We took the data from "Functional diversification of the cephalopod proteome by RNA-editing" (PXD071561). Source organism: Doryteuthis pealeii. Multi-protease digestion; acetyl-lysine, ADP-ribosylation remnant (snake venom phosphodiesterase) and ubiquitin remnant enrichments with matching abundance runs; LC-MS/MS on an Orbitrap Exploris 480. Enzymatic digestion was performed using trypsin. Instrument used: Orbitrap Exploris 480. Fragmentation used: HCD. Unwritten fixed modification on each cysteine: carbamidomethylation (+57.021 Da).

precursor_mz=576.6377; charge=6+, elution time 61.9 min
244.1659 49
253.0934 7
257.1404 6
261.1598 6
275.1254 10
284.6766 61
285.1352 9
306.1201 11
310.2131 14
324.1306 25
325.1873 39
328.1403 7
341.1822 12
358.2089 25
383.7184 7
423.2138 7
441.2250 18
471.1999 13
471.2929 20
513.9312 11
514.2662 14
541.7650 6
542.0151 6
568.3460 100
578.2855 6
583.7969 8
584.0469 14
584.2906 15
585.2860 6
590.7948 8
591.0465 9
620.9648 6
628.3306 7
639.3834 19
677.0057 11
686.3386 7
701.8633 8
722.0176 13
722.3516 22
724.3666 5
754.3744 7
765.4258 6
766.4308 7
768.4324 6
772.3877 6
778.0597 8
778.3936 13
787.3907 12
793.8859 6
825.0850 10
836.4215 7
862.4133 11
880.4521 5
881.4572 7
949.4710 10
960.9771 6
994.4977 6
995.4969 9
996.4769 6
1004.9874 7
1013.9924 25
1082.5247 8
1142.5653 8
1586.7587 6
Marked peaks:
244.1659,y_2
275.1254,internal HH
284.6766,y_5(2+)
310.2131,internal PVL
325.1873,internal PLN
328.1403,internal W(+3.99)H
341.1822,y_3-NH3
358.2089,y_3
423.2138,b_3-H2O
441.2250,b_3
471.2929,y_4
568.3460,y_5
578.2855,b_4
639.3834,y_6
722.0176,b_17(3+)
722.3516,b_17(3+)+i
754.3744,b_18(3+)
768.4324,y_7
787.3907,b_19(3+)
825.0850,b_20(3+)
836.4215,b_13(2+)
949.4710,b_15(2+)
1004.9874,b_16-H2O(2+)
1013.9924,b_16(2+)
1082.5247,b_17(2+)
First choice: IW(+3.99)HHTFYNELRVAPEEHPVLLTEAPLNPK (prob. 0.85)
Formula: C160H240N42O44
Monoisotopic mass: 3453.7834 Da
Precursor error: -0.2 ppm
Intensity explained: 60%
Bonds covered: 15 of 28
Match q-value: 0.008
Source protein: Beta actin (A4D0I0)
Residues: 85-113
Neutral mass: 3453.783 Da
Order not fixed by the main ion series: I1-H3, T5-A13, P14-E15, L21-T22, P28-K29